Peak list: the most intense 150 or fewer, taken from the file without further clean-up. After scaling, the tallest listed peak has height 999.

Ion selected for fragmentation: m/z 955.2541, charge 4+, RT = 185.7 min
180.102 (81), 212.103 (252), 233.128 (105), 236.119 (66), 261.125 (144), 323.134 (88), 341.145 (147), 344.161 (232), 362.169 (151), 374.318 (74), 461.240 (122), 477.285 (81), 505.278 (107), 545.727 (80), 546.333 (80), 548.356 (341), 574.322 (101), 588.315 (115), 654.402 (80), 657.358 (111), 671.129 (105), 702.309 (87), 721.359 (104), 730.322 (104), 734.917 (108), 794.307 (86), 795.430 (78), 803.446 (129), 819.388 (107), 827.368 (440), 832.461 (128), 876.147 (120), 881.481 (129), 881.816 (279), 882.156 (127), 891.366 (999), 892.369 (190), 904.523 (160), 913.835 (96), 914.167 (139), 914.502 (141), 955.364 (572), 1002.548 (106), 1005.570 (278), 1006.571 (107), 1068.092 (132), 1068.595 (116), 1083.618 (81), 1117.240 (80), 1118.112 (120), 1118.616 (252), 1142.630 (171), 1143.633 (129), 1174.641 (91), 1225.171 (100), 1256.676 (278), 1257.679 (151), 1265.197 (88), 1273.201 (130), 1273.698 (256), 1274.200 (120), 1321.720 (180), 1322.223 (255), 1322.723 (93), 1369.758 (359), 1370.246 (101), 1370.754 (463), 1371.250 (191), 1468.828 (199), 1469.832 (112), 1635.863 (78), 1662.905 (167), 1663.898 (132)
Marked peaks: 341.145 b(4)-18; 344.161 int(TPY-18); 362.169 int(TPY); 461.240 int(PYTV); 505.278 int(PPPNV); 548.356 y(4); 574.322 int(PYTVL); 702.309 b(7)-18; 721.359 int(PYTVLM[+15.9949]); 734.917 y(12)^2; 803.446 y(13)^2; 819.388 b(8); 881.481 y(24)^3; 881.816 y(24)^3 isotope; 882.156 y(24)^3 2nd isotope; 904.523 y(7); 913.835 y(25)^3; 914.167 y(25)^3 isotope; 914.502 y(25)^3 2nd isotope; 1005.570 y(8); 1006.571 y(8) isotope; 1118.112 y(20)^2; 1118.616 y(20)^2 isotope; 1142.630 y(9); 1143.633 y(9) isotope; 1256.676 y(10); 1257.679 y(10) isotope; 1273.201 y(23)^2; 1273.698 y(23)^2 isotope; 1274.200 y(23)^2 2nd isotope; 1321.720 y(24)^2; 1322.223 y(24)^2 isotope; 1322.723 y(24)^2 2nd isotope; 1369.758 y(11); 1370.754 y(11) isotope; 1468.828 y(12); 1469.832 y(12) isotope; 1662.905 y(14); 1663.898 y(14) isotope
Likeliest peptide: EGATPYTVLM[+15.9949]PPPNVTGSLTLGHVLNHTLQDIFIR (90%)
Modified residues: oxidation on M10 | Elemental formula: C172H273N45O51S | Calculated monoisotopic mass: 3816.9873 Da | Precursor error: +0.0 ppm | Matched intensity: 56% | Bond coverage: 14 of 34 | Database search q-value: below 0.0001 | Observed mass: 3816.987 Da | Stretches of unproven order: E1-V8, L9-M10, P13-V15, T16-L21, L29-D31, I32-R35

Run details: Sample from Chlorobaculum tepidum TLS. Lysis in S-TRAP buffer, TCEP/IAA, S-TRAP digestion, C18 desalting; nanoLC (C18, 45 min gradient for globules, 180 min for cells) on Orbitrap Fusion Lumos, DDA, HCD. Conditions of this sample: material: whole cell lysate; time: 20 hours post incubation. The proteins underwent trypsin digestion. The spectra were recorded with HCD fragmentation.